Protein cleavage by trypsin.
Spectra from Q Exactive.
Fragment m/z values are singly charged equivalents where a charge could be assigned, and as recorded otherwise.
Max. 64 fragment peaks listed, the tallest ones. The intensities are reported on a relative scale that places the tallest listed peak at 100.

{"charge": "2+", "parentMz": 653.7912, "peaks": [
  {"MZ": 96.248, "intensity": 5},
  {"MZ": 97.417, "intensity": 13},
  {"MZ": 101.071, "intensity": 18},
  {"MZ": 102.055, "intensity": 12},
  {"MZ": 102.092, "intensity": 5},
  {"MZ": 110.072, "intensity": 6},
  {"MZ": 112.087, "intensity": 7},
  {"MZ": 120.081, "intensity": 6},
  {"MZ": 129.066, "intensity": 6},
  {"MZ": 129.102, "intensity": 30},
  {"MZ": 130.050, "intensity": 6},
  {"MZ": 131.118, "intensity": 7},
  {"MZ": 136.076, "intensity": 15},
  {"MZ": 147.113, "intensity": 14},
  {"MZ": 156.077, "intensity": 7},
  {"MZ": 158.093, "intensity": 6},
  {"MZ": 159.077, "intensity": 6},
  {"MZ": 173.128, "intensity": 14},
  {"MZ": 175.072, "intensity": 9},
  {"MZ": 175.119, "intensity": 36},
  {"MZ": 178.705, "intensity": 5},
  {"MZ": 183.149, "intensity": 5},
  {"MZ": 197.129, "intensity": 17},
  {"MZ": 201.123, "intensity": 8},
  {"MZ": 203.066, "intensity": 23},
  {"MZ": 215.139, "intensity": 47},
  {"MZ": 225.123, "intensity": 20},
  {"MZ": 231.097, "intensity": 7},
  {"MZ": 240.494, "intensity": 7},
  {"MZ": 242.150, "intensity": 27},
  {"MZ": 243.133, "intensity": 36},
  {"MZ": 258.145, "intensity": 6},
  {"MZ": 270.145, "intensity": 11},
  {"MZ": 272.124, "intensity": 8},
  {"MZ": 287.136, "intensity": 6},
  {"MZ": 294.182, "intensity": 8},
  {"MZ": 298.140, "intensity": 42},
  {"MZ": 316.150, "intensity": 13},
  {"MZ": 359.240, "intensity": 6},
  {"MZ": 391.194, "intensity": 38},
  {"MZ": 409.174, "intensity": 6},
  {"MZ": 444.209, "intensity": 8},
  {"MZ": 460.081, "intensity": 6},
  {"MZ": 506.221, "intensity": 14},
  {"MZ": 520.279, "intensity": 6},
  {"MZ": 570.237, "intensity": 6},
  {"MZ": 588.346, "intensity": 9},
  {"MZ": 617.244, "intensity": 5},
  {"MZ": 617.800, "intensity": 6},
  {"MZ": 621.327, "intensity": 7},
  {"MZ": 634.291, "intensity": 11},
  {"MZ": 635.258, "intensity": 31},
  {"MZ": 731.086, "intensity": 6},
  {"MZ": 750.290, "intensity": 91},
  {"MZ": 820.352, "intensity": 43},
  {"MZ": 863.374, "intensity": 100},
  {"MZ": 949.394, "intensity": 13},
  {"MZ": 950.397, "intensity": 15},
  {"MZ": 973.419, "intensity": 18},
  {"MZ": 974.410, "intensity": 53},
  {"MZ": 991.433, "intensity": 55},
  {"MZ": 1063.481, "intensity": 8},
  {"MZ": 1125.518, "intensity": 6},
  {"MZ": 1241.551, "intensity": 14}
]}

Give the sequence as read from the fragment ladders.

Converting the precursor at m/z 653.7912 (2+) to neutral mass gives 1305.568 Da.

y fragments, read from the C-terminus, starting with one water and one proton (19.018):
y1 175.119: +156.101 = R
y3 391.194: +216.075 = possibly D + T, or E + S (order not shown)
y4 506.221: +115.027 = D
y5 635.258: +129.037 = E
y6 750.290: +115.032 = D
y7 863.374: +113.084 = L/I
y8 991.433: +128.059 = Q
Between the last y ion and the whole peptide (MH+): 315.14 = a stretch of undetermined residues

Starting from a proton (1.007), the b series reads from the N-terminus:
b2 203.066: +202.059 = possibly A + M, or D + S (order not shown)
b3 316.150: +113.084 = L/I
b4 444.209: +128.059 = Q

Putting the steps together: <202.059>LQLDED<216.075>R. This is not a full sequence. I and L are not distinguished.

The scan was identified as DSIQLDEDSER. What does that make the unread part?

DS weighs 202.059, for the gap of 202.059.
SE weighs 216.075, for the gap of 216.075.
Total: 1305.568 Da calculated, 1305.568 Da from the precursor.

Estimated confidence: 0.99
Matched peaks: 101.071 is imm Q | 102.055 is imm E | 112.087 is imm R-NH3 | 158.093 is y1-NH3+ | 173.128 is internal-SI-CO | 175.072 is a2+ | 175.119 is y1+ | 201.123 is internal-SI | 203.066 is b2+ | 242.150 is internal-IQ | 287.136 is y2-NH3+ | 298.140 is b3-H2O+ | 316.150 is b3+ | 391.194 is y3+ | 444.209 is b4+ | 506.221 is y4+ | 635.258 is y5+ | 750.290 is y6+ | 863.374 is y7+ | 973.419 is y8-H2O+ | 974.410 is y8-NH3+ | 991.433 is y8+